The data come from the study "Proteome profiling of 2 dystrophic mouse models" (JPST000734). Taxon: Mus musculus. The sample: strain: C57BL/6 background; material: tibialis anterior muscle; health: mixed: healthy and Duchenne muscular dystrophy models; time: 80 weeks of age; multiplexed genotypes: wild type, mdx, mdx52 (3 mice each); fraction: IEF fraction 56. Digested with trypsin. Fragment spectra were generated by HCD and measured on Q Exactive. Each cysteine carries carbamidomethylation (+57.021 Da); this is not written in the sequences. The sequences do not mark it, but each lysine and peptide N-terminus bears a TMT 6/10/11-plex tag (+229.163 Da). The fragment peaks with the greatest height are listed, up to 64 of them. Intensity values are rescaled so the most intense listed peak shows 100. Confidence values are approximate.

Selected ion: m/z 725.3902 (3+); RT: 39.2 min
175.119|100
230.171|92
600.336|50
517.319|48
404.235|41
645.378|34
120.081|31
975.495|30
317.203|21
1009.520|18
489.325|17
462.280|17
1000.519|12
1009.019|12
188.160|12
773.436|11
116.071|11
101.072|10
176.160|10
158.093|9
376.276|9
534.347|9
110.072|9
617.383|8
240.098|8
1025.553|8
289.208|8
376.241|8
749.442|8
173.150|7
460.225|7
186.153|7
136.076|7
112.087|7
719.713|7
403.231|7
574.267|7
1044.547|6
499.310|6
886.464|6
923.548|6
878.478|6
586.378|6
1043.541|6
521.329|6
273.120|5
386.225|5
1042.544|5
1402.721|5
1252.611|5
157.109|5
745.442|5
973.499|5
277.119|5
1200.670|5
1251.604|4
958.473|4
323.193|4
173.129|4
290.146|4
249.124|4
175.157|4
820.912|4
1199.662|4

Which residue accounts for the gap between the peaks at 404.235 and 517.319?
Gap: 113.084 | Match: leucine or isoleucine (L/I) | Residue mass: 113.084

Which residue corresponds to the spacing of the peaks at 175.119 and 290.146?
Peak-to-peak difference 115.027; matches aspartate (D), residue mass 115.027.

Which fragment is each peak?
175.12 y1; 230.17 tag ion; 600.34 y7++; 517.32 b3; 404.24 b2; 645.38 b4; 120.08 imm F; 975.50 b7; 317.20 b1; 489.33 a3; 462.28 y5++; 1000.52 b13++; 773.44 b5; 101.07 imm Q; 158.09 y1-NH3; 617.38 a4; 289.21 a1; 376.24 a2; 749.44 internal YKLD; 136.08 imm Y; 112.09 imm R-NH3; 719.71 parent-NH3+++; 403.23 y3; 499.31 b3-H2O; 886.46 b11++; 923.55 y5; 586.38 internal KLD; 521.33 internal YK; 273.12 y2-NH3; 386.23 b2-H2O; 1252.61 b9 M+1; 157.11 y1-H2O; 745.44 a5; 277.12 internal FE; 1200.67 y7 M+1; 1251.60 b9; 958.47 b7-NH3; 290.15 y2; 249.12 internal FE-CO; 820.91 y11-NH3++; 1199.66 y7

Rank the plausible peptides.
SSLQQSDFEYKLDR
Certainty: 0.99

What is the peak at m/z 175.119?
You are looking at y1 at m/z 175.119, which corresponds to the last residue (R), charge 1+.

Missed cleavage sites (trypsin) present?
The number of missed sites is 1: after K11.

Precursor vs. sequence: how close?
The error is +3.1 ppm, given a calculated m/z of 725.3880.